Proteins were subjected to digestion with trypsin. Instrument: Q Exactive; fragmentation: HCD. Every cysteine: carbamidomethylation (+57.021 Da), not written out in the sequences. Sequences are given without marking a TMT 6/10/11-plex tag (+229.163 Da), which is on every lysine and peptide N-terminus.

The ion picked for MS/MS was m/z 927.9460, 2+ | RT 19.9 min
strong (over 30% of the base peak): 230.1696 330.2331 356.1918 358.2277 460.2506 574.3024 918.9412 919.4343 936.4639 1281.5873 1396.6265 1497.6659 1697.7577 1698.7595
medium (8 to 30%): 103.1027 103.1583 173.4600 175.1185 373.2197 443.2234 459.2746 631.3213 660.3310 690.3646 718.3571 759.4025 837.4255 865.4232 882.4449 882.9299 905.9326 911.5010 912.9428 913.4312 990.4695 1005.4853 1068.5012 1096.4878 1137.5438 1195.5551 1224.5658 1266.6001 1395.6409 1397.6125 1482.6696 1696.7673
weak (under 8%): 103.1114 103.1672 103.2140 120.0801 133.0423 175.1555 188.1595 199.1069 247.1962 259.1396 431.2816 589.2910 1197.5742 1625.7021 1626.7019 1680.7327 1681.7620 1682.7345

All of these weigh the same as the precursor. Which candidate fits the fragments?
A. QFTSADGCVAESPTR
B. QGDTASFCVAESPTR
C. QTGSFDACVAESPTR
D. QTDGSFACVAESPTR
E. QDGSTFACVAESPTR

It's D: QTDGSFACVAESPTR. Matched b and y ions per candidate: 15 for A, 17 for B, 19 for C, 25 for D and 19 for E.

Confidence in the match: 0.99
Annotated peaks:
120.0801,F immonium
133.0423,C(cam) immonium
175.1185,y1
199.1069,int PT
230.1696,tag ion
259.1396,y2-NH3
330.2331,a1
356.1918,y3-NH3
358.2277,b1
373.2197,y3
431.2816,a2
443.2234,y4-NH3
459.2746,b2
460.2506,y4
574.3024,b3
589.2910,y5
631.3213,b4
660.3310,y6
690.3646,a5
718.3571,b5
759.4025,y7
837.4255,a6
865.4232,b6
918.9412,precursor-H2O²⁺
919.4343,y8
936.4639,b7
990.4695,y9
1068.5012,a8
1096.4878,b8
1137.5438,y10
1195.5551,b9
1224.5658,y11
1266.6001,b10
1281.5873,y12
1395.6409,b11
1396.6265,y13
1482.6696,b12
1497.6659,y14